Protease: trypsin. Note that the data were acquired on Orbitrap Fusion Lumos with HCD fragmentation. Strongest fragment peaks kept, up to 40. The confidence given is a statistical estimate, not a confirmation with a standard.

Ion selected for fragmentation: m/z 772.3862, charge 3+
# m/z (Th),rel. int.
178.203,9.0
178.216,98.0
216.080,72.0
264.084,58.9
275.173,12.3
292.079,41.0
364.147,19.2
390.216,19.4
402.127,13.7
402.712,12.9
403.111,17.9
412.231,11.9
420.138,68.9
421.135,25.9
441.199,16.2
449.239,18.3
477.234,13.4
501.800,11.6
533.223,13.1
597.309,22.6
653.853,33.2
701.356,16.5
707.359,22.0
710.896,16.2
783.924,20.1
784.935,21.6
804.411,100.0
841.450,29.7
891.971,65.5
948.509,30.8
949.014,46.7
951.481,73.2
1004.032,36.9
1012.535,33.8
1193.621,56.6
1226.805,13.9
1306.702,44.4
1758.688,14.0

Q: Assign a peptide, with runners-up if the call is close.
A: {"C(+57.02)MQLTDFILK(+114.04)FPHSAHQK": "99%"}

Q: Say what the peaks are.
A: 264.084 [a2+]; 275.173 [y2+]; 292.079 [b2+]; 390.216 [internal K(+114.04)F]; 402.127 [b3-H2O+]; 402.712 [y7++]; 403.111 [b3-NH3+]; 412.231 [y3+]; 420.138 [b3+]; 477.234 [internal LTDF]; 533.223 [b4+]; 597.309 [y9++]; 653.853 [y10++]; 707.359 [y6+]; 783.924 [y12++]; 804.411 [y7+]; 841.450 [y13++]; 891.971 [y14++]; 948.509 [y15++]; 949.014 [y15++ isotope]; 951.481 [y8+]; 1004.032 [y16-NH3++]; 1012.535 [y16++]; 1193.621 [y9+]; 1306.702 [y10+]

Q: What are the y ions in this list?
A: y2, y3, y6, y7, y8, y9, y10, y12, y13, y14, y15 and y16.